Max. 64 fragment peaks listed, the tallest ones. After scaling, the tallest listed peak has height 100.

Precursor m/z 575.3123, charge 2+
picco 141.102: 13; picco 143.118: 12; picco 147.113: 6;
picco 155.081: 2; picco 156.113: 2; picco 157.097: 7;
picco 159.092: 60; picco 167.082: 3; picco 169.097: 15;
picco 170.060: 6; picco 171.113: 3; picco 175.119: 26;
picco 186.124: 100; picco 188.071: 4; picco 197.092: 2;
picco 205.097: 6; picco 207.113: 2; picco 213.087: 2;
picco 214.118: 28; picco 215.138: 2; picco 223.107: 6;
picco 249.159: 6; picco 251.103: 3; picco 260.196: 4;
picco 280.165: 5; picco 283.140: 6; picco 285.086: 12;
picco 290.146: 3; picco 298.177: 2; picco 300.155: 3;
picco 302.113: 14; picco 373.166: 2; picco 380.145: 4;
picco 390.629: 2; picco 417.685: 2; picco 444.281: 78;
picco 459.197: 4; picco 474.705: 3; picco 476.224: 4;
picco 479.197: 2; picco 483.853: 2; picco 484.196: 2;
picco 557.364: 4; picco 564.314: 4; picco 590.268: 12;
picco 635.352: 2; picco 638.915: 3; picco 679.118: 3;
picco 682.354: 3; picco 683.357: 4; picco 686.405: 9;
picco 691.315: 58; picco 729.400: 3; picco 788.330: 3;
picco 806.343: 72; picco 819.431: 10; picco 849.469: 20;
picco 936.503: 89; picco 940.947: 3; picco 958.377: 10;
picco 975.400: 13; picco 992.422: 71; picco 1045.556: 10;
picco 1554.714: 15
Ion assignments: y1 +K = 147.113, y2 +L = 260.196, y4 +PS = 444.281, y5 +I = 557.364, y6 +E = 686.405, y7 +Y = 849.469, y8 +S = 936.503, b2 +NV = 214.118, b2-17 = 197.092, b3-18 = 283.140, a2 = 186.124, int. IPS-18 = 280.165, int. IPS = 298.177, int. SYE = 380.145
Best hit: NVSYEIPSLK - 99%
Modified residues: none
Calculated monoisotopic mass: 1148.6077 Da
Precursor mass error: +2.0 ppm
Bond coverage: 7 of 9
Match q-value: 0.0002
Source protein: CDK5 regulatory subunit-associated protein 3 (Cdk5rap3, Q99LM2)
Location: 121-130
Precursor neutral mass: 1148.610 Da
Residues the ladder does not order: N1-V2, P7-S8

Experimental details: Material from Mus musculus was analysed. Peptides were generated by digestion with trypsin. The data come from Q Exactive HF. Processing: isotope clusters collapsed and converted to charge 1; other peaks left as measured.